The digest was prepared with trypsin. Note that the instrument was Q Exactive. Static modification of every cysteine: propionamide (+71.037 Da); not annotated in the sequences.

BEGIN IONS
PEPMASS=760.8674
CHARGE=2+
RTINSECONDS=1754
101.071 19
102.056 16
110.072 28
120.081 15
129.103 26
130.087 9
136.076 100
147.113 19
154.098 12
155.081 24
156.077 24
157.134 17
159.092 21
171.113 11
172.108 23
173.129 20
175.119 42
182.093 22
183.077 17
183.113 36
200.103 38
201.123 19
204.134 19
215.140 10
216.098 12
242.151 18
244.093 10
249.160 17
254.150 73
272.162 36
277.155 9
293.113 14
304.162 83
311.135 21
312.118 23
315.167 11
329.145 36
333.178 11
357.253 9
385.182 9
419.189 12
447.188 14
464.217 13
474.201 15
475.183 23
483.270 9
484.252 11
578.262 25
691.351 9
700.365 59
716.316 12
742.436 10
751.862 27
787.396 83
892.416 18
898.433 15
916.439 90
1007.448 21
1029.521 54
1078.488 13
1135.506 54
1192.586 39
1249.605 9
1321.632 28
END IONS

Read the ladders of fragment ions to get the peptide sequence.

Precursor record: m/z 760.8674 | charge 2+ | neutral mass 1519.720 Da.

y series, read from the C-terminus, beginning at water plus a proton (19.018):
y1 175.119: +156.101 = R
y2 304.162: +129.043 = E
y3 419.189: +115.027 = D
y 700.365: +281.176 = an unassigned stretch
y 787.396: +87.031 = S
y 916.439: +129.043 = E
y 1029.521: +113.082 = L/I
y 1192.586: +163.065 = Y
y 1321.632: +129.046 = E
Going from the last y ion to the whole peptide (MH+): 199.10 = a gap, perhaps A + Q

Series: b; read from: N-terminus; start: a proton (1.007):
b2 200.103: +199.096 = a gap, perhaps A + Q
b3 329.145: +129.042 = E

Putting the steps together: [gap 199.096]EYLES[gap 281.176]DER. This is not a full sequence. Any L could be I.

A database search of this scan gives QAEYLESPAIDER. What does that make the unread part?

199.096 Da is QA, whose residues add up to 199.096.
281.176 Da is PAI, whose residues add up to 281.174.
The peptide's calculated mass is 1519.715 Da.

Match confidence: 99%
Matched peaks:
- 175.12: y1
- 304.16: y2
- 419.19: y3
- 700.37: y6
- 787.40: y7
- 916.44: y8
- 1029.52: y9
- 1192.59: y10
- 1321.63: y11
- 200.10: b2
- 329.15: b3
- 898.43: y8-H2O
- 182.09: b2-H2O
- 183.08: b2-NH3
- 311.14: b3-H2O
- 312.12: b3-NH3
- 474.20: b4-H2O
- 475.18: b4-NH3
- 101.07: a1
- 172.11: a2
- 751.86: parent-H2O^2
- 249.16: int(YL-CO)
- 277.16: int(YL)
- 293.11: int(EY)
- 102.06: imm. E
- 136.08: imm. Y